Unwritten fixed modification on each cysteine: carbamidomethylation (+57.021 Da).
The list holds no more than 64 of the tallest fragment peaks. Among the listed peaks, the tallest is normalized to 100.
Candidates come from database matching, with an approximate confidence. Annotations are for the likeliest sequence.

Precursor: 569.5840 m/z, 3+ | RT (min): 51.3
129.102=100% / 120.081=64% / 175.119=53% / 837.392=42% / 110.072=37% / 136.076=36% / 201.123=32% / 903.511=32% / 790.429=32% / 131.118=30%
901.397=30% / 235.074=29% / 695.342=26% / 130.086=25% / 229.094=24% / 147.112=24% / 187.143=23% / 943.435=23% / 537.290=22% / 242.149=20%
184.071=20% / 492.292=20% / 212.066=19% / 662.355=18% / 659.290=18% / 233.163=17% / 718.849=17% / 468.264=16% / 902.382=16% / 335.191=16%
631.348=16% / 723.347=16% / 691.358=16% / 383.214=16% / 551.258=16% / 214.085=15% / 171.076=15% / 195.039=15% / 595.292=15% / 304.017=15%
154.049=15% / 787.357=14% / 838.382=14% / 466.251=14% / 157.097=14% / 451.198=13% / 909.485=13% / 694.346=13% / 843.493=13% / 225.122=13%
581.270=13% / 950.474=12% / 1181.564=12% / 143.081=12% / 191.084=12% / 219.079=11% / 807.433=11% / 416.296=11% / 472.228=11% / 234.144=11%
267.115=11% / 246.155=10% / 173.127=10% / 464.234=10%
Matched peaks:
mz,ion
175.119,y1
246.155,y2
383.214,y3
659.290,y5
787.357,y6
901.397,y7
451.198,y7^2
581.270,y9^2
229.094,b2
466.251,y4-64
595.292,y5-64
723.347,y6-64
837.392,y7-64
950.474,y8-64
212.066,b2-17
902.382,b8-18
110.072,immonium H
120.081,immonium F
Candidate: NNEGMFINQEM(+15.99)HAR (prob. 99%)
Elemental formula: C69H107N23O24S2
Monoisotopic mass: 1705.7301 Da
Precursor error: +0.1 ppm
Bonds covered: 8 of 13
Stretches of unproven order: E3-M5, F6-I7, E10-M11

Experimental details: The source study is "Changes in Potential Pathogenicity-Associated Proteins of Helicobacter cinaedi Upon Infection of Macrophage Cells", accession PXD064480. The sample was taken from Helicobacter cinaedi CCUG 18818 = ATCC BAA-847. The sample: strain: ATCC BAA-847. Digested with trypsin. Instrument of acquisition: Q Exactive HF.